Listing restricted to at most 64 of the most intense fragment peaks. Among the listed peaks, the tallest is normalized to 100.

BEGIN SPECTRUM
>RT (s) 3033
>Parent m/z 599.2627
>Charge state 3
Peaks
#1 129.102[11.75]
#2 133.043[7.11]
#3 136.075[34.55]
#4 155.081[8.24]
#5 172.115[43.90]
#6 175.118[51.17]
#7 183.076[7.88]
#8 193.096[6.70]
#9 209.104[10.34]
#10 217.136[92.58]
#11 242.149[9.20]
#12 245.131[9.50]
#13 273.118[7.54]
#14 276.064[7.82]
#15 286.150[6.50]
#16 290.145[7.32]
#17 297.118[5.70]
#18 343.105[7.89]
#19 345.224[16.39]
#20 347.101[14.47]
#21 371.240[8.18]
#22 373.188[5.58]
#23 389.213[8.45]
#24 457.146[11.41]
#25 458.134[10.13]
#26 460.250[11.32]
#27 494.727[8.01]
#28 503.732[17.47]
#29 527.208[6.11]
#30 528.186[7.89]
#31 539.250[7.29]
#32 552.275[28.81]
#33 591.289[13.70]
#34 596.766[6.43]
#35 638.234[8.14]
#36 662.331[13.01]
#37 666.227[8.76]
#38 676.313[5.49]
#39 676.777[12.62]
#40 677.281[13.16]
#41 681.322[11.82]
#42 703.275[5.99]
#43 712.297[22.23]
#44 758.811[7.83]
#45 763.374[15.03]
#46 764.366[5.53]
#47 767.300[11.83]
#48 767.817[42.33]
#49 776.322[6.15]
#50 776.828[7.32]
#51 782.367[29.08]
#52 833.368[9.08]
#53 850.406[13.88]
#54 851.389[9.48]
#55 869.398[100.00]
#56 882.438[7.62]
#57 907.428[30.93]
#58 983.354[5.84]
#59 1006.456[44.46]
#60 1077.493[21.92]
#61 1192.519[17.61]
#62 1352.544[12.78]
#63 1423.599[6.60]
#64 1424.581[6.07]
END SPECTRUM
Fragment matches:
y1 +R: 175.12
y2 +D: 290.15
y3 +V: 389.21
y4 +Y: 552.28
y5 +E: 681.32
y6 +T: 782.37
y7 +S: 869.40
y8 +H: 1006.46
y8(2+): 503.73
y9 +A: 1077.49
y9(2+): 539.25
y10 +D: 1192.52
y10(2+): 596.77
y11 +C(cam): 1352.54
y11(2+): 676.78
y12 +A: 1423.60
y12(2+): 712.30
y13(2+) +Q: 776.32
b2 +ML: 245.13
b3 +Q: 373.19
y2-NH3: 273.12
y7-H2O: 851.39
y8-H2O(2+): 494.73
y13-NH3(2+): 767.82
a2: 217.14
int AH: 209.10
int LQ: 242.15
int C(cam)D: 276.06
int AC(cam)D: 347.10
imm. C(cam): 133.04
imm. Y: 136.08
y11(2+)+i: 677.28
y13(2+)+i: 776.83
Proposed sequence: MLQAC(cam)DAHSTEYVDR [0.99]
Formula: C73H114N22O27S2
Backbone bonds with an ion: 13 of 14

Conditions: This one is from Mytilus edulis. Recorded for this sample: material: digestive gland mitochondria; extract: phosphoprotein enrichment; treatment: hypoxia-reoxygenation (10 min anoxia, 15 min reoxygenation). Protease used: trypsin. Measured on Q Exactive.